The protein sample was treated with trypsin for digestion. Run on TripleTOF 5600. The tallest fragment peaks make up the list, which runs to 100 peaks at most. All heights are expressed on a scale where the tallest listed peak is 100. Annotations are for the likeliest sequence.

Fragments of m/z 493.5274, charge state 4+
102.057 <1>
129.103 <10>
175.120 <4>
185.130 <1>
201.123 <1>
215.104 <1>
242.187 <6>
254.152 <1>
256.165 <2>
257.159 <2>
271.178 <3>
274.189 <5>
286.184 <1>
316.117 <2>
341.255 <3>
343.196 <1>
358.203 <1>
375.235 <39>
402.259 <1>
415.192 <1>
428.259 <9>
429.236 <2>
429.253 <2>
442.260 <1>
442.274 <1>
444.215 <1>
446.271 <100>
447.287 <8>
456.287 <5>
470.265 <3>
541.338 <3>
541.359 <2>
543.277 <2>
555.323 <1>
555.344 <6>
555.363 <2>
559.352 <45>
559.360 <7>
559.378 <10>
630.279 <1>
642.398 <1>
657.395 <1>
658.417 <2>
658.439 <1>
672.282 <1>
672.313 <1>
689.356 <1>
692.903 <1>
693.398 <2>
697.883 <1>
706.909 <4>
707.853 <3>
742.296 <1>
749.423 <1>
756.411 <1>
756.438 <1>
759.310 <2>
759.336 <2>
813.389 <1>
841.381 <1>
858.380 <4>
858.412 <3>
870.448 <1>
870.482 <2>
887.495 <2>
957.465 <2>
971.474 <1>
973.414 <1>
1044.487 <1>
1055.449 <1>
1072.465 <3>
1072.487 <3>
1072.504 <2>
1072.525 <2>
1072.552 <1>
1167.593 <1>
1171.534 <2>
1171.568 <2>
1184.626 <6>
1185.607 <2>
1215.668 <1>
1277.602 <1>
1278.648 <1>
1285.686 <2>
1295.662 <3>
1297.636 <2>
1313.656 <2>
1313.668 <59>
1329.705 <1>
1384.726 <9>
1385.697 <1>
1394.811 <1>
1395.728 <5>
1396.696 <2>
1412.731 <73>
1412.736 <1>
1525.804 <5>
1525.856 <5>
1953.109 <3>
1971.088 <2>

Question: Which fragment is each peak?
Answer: {"y(1)": 175.12, "y(2)": 274.19, "y(3)": 375.24, "y(4)": 446.27, "y(5)": 559.36, "y(6)": 658.42, "y(11)": 1215.67, "y(12)": 1329.71, "b(2)": 242.19, "b(3)": 341.26, "b(4)": 456.29, "b(5)": 555.34, "b(7)": 756.44, "b(8)": 870.48, "b(11)": 1184.63, "b(12)": 1313.67, "b(13)": 1412.74, "b(14)": 1525.80, "y(2)-NH3": 257.16, "y(3)-NH3": 358.20, "y(4)-H2O": 428.26, "y(4)-NH3": 429.25, "y(5)-H2O": 541.34, "y(5)-H2O++": 271.18, "b(11)-NH3": 1167.59, "b(12)-H2O": 1295.66, "b(13)-NH3": 1395.73, "precursor": 1971.09, "int(LA)": 185.13, "int(TV)": 201.12, "int(VD)": 215.10, "int(KVD)": 343.20, "int(VSNN)": 415.19}

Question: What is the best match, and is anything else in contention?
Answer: IKVDVSNNKGEEVLATVR (prob. 99%)

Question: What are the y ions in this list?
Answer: y1, y2, y3, y4, y5, y6, y11 and y12.